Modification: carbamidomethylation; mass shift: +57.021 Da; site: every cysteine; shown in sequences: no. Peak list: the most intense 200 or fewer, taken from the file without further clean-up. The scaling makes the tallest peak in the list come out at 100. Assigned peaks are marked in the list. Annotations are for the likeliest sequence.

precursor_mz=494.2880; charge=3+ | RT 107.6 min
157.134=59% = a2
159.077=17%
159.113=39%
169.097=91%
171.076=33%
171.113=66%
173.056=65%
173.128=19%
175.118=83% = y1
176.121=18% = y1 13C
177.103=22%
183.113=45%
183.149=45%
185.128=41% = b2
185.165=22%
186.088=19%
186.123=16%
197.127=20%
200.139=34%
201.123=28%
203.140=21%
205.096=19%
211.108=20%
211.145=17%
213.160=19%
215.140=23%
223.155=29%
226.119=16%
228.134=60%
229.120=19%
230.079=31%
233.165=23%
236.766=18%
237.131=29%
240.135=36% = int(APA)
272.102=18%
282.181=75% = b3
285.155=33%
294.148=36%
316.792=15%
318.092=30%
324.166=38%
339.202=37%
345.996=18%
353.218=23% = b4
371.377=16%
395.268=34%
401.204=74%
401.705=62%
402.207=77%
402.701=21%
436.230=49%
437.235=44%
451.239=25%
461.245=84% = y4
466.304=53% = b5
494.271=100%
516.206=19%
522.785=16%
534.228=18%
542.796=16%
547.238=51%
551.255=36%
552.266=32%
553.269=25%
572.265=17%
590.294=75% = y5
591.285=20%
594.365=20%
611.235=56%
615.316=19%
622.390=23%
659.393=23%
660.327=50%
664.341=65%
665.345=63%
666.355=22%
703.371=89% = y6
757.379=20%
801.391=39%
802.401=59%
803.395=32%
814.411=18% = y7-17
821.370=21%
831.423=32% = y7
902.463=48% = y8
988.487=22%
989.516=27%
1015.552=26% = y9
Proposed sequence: IAPALLAQLEQSAR
Certainty: almost certain
Modifications: none; Chemical formula: C65H113N19O20; Calculated mass: 1479.8409 Da; Mass error: +0.8 ppm; Explained intensity: 24%; Observed mass: 1479.842 Da; Residues the ladder does not order: I1-A2, Q11-A13
Looks chimeric with: DGGFLSVHIDFNR/3 at m/z 492.91, with b2 173.06, b3 230.08, y3 436.23, y4 551.26, y5 664.34

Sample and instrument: Biological source: Cupriavidus metallidurans CH34. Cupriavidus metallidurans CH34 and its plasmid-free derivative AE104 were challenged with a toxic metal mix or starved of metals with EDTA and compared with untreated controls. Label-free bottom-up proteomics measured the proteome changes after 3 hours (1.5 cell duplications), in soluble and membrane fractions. Proteins were digested with trypsin. Acquired on Orbitrap Exploris 480 with HCD.